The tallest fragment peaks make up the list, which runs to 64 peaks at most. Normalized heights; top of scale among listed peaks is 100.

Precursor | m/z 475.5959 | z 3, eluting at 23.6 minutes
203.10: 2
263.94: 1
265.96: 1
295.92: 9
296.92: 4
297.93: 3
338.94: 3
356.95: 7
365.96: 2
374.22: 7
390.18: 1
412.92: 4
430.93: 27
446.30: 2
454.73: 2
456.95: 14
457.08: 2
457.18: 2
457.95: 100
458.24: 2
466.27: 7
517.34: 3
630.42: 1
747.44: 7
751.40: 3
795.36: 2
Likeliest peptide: HVVTENDLAISVK
Confidence: 0.80
Lower-ranked matches: nothing close
Fragment matches: y4 (446.30); b8++ (454.73); y5 (517.34); y6 (630.42); b7 (795.36)

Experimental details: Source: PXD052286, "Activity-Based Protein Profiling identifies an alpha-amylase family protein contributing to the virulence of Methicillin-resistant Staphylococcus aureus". Sample origin: Staphylococcus aureus. Live cells labelled with biotinylated probes (2 µM) or DMSO, lysed in RIPA, streptavidin enrichment, on-bead trypsin digestion, C18 cleanup; nanoLC C18 60 min gradient, Orbitrap Exploris 480 DDA Top20; Proteome Discoverer 2.5. Sample details: strain: USA300 JE2; material: cells; medium: tryptic soy agar with 100 mM MgCl2; time: 24 h growth; extract: streptavidin enrichment of probe-labelled proteins. The digesting enzyme was trypsin. Ions fragmented via CID.